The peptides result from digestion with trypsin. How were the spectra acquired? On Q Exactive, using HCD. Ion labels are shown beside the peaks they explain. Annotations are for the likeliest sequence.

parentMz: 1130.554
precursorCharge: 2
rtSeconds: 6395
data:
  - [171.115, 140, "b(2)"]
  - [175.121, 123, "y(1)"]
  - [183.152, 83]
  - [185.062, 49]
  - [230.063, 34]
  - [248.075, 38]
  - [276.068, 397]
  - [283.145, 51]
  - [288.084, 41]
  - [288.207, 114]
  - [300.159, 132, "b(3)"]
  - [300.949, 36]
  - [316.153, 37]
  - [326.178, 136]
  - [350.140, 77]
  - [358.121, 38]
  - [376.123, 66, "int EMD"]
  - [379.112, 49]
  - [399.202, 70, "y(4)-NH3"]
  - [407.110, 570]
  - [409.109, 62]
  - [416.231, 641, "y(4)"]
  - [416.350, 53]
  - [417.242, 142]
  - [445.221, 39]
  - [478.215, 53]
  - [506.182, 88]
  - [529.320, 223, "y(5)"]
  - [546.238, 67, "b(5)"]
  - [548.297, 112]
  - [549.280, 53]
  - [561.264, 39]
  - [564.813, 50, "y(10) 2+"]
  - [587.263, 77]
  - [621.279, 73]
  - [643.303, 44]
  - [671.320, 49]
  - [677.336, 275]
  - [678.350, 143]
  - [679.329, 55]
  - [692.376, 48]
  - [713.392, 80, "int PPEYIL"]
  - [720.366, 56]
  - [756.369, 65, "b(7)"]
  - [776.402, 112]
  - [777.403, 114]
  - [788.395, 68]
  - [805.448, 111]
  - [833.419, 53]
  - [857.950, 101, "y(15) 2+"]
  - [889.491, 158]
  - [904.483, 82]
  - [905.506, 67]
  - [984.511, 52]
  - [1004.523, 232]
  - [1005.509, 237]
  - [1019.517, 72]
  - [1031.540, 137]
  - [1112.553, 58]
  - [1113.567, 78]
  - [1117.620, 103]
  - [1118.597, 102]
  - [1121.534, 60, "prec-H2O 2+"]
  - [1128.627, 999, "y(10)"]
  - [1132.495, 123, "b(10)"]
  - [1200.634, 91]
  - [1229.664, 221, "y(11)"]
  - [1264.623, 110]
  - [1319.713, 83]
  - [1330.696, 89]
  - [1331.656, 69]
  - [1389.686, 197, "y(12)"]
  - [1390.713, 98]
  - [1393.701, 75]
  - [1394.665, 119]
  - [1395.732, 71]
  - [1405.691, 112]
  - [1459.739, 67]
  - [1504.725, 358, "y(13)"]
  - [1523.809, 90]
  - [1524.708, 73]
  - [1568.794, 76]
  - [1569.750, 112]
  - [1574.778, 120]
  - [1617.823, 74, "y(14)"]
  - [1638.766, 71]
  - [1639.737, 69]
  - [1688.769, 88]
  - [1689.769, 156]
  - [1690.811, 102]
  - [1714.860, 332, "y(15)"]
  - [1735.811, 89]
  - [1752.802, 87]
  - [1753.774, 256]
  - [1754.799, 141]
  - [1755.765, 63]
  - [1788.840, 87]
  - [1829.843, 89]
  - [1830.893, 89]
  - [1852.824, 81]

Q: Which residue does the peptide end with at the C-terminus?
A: Arginine (R)

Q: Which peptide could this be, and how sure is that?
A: GLEMDPIDC[+57.0215]TPPEYILPGSR
Match probability: 0.99